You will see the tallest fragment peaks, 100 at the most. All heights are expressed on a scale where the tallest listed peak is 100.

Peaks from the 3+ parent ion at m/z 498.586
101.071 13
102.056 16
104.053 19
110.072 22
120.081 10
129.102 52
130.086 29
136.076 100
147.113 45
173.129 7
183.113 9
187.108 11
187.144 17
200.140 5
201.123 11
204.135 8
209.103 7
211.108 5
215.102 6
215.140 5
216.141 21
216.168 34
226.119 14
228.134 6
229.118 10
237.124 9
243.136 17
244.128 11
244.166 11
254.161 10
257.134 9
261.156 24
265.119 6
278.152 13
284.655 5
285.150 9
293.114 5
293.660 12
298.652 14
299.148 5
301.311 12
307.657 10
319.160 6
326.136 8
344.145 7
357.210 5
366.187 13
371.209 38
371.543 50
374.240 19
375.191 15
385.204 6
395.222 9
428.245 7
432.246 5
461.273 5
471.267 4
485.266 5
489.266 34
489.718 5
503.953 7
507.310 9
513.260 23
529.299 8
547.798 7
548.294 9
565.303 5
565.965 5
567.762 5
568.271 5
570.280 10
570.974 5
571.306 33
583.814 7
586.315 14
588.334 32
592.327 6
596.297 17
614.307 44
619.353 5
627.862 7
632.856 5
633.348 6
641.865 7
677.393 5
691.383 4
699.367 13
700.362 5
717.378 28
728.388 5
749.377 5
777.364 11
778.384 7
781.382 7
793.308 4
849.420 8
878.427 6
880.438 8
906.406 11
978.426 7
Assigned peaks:
101.071  immonium Q
102.056  immonium E
104.053  immonium M
129.102  y_1-H2O
130.086  y_1-NH3
136.076  immonium Y
147.113  y_1
187.108  int VD-CO
200.140  int LN-CO
201.123  int EV-CO
211.108  int EV-H2O
215.102  int VD
228.134  int LN
229.118  int EV
237.124  int TY-CO
244.128  y_2-NH3
254.161  b_2
257.134  b_4++
261.156  y_2
265.119  int TY
293.114  int YE
298.652  b_5-H2O++
299.148  b_5-NH3++
307.657  b_5++
326.136  int EVD-H2O
344.145  int EVD
357.210  a_3
374.240  y_3
385.204  b_3
485.266  a_4
489.266  y_4
513.260  b_4
571.306  y_5-NH3
586.315  a_5
588.334  y_5
596.297  b_5-H2O
614.307  b_5
699.367  y_6-H2O
717.378  y_6
749.377  a_6
777.364  b_6
880.438  y_7
906.406  b_7
Top candidate: PRMQTYEVDLNK (confidence 99%)
Modified residues: none; Molecular formula: C64H104N18O21S; Calculated monoisotopic mass: 1492.7344 Da; Share of listed intensity explained: 57%; Backbone bonds with an ion: 10 of 11; Source protein: Succinate dehydrogenase [ubiquinone] iron-sulfur subunit, mitochondrial (Sdhb, Q9CQA3); Protein positions: 58-69; Protein's organism: Mus musculus; Observed mass: 1492.736 Da

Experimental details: The material is from Mus musculus. Conditions of this sample: strain: C57BL/10J; extract: SDS lysate, MED FASP LysC and trypsin digest. The proteins had been digested by trypsin. The instrument in this experiment was Q Exactive HF; ions were fragmented by HCD.